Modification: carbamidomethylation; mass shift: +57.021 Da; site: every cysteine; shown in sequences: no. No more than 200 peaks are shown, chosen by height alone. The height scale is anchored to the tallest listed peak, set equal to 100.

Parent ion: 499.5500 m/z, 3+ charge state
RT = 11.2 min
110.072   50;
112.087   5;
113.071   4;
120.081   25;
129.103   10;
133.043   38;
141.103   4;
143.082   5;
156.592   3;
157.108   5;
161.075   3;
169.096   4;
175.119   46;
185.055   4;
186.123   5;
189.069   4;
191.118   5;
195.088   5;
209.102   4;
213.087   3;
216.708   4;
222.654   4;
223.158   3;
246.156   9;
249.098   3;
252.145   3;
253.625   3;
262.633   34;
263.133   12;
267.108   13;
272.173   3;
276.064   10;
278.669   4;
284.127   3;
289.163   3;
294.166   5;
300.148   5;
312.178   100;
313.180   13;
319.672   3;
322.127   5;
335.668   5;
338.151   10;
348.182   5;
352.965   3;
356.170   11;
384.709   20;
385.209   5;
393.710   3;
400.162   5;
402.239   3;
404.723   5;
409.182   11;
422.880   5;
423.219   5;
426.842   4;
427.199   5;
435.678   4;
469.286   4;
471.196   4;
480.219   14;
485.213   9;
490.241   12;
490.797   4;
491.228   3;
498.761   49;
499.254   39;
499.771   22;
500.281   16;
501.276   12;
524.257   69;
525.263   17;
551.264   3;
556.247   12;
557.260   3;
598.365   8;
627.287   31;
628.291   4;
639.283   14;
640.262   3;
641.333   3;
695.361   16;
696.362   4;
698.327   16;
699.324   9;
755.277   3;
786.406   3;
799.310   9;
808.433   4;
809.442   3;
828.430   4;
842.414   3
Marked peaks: y1 175.119; y2 312.178; y2^2 156.592; y3 427.199; y4 524.257; y4^2 262.633; y5 639.283; y6 799.310; y6^2 400.162; y7^2 435.678; y8^2 471.196; b3 356.170; b4 485.213; b5 556.247; b6 627.287; b7 698.327; y1-18 157.108; y2-18 294.166; y4-18^2 253.625; a2 191.118; internal AA 143.082; internal AH 209.102; internal DP 213.087; internal HE-18 249.098; internal HE 267.108; internal CD 276.064; internal AHEA 409.182; imm. H 110.072; imm. R-17 112.087; imm. F 120.081; imm. C(cam) 133.043; y4^2 isotope 263.133; y2 isotope 313.180; y4 isotope 525.263; b6 isotope 628.291
ID: FAHEAAACDPDHR
Conf.: almost certain
PTMs: only the fixed ones
Backbone bonds with an ion: 10 of 12
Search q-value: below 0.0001
Protein: Translocation protein TolB (FRAAL5628, Q0RE51)
Location: 167-179
Species: Frankia alni
Observed mass: 1495.628 Da
Stretches of unproven order: F1-H3

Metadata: The sample analysed here came from Frankia alni ACN14a. Recorded for this sample: strain: ACN14a. Proteins were subjected to digestion with trypsin. For these measurements the instrument was Q Exactive.